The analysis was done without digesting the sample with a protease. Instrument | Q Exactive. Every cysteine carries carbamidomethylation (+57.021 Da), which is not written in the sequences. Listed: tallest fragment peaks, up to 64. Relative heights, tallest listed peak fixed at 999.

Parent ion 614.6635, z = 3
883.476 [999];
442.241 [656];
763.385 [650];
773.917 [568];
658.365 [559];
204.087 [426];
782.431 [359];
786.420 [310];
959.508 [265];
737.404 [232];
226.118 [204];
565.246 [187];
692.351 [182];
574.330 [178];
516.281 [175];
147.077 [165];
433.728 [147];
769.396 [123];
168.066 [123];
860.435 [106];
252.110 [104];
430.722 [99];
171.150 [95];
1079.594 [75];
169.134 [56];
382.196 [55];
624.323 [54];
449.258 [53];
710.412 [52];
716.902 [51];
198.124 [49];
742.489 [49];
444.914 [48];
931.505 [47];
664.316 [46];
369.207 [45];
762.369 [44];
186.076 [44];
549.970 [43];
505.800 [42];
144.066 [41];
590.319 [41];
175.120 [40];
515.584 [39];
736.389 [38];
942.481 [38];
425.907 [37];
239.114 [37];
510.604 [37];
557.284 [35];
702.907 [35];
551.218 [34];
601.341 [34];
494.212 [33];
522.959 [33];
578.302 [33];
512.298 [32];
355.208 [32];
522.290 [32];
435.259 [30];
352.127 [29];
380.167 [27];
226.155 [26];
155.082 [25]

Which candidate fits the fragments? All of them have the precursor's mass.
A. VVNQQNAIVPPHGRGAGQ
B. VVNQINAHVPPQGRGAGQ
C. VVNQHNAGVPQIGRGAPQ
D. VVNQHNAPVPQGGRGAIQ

Answer: D (VVNQHNAPVPQGGRGAIQ). Count the b and y ions that match: 1 for A, 1 for B, 6 for C and 14 for D.

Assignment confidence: very high, 99%
Peak identities: 147.077 y1, 171.150 a2, 198.124 internal PQ-28, 226.118 internal PQ, 252.110 internal HN, 380.167 internal NQH, 382.196 b7(2+), 430.722 b8(2+), 433.728 y9-17(2+), 442.241 y9(2+), 494.212 internal NQHN, 510.604 y15(3+), 578.302 b5, 601.341 y6, 624.323 y13-17(2+), 658.365 y7, 692.351 b6, 763.385 b7, 769.396 y8-17, 786.420 y8, 860.435 b8, 883.476 y9, 931.505 a9, 942.481 b9-17, 959.508 b9, 1079.594 y11